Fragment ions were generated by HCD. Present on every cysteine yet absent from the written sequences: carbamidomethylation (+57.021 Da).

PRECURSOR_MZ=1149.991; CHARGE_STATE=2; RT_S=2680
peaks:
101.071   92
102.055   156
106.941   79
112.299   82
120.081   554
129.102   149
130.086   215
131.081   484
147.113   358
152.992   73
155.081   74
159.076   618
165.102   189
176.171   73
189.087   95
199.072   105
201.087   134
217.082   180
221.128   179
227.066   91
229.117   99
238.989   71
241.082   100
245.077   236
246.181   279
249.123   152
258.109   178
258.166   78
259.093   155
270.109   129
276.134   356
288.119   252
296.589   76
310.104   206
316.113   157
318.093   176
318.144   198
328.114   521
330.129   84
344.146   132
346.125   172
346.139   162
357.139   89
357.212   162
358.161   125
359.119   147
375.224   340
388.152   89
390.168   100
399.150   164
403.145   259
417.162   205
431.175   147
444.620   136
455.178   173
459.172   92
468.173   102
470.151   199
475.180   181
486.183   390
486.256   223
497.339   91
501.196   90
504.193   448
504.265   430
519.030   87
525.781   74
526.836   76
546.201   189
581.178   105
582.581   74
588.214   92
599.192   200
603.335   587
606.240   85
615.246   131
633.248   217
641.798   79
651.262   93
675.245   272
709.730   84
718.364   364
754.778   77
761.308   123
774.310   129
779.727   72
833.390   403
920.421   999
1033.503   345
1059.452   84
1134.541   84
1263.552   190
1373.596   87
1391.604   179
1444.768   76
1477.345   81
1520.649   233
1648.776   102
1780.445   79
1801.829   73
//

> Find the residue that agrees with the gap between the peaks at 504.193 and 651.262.
Observed 147.069, residue mass 147.068, matched to phenylalanine (F).

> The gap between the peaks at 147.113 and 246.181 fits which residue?
Peak-to-peak difference 99.068; matches valine (V), residue mass 99.068.

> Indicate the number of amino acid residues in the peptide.
20 amino acid residues.

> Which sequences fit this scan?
{"SAEDTFQEQDDISDDVEEVK": "almost certain"}

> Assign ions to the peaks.
- imm. Q, 101.071
- imm. E, 102.055
- imm. F, 120.081
- y1-H2O, 129.102
- y1-NH3, 130.086
- a2, 131.081
- y1, 147.113
- b2, 159.076
- internal DT-CO, 189.087
- internal DT-H2O, 199.072
- internal AE, 201.087
- internal DT, 217.082
- internal TF-CO, 221.128
- internal ED-H2O, 227.066
- internal DI, 229.117
- internal EE-H2O, 241.082
- internal ED, 245.077
- y2, 246.181
- internal TF, 249.123
- internal QE, 258.109
- internal EE, 259.093
- b3-H2O, 270.109
- internal FQ, 276.134
- b3, 288.119
- internal AED, 316.113
- internal SDD, 318.093
- internal EDT-H2O, 328.114
- internal DDV, 330.129
- internal DDI, 344.146
- internal EDT, 346.125
- y3-H2O, 357.212
- internal VEE, 358.161
- internal QDD, 359.119
- y3, 375.224
- b4, 403.145
- internal AEDT, 417.162
- internal DDIS, 431.175
- internal DDVE, 459.172
- b5-H2O, 486.183
- y4-H2O, 486.256
- internal QEQD, 501.196
- b5, 504.193
- y4, 504.265
- y5, 603.335
- b6-H2O, 633.248
- b6, 651.262
- y6, 718.364
- b7-H2O, 761.308
- y7, 833.390
- y8, 920.421
- y9, 1033.503
- y11, 1263.552
- y12-H2O, 1373.596
- y12, 1391.604
- y13, 1520.649

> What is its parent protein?
Utrophin (UTRN, P46939), residues 327 to 346.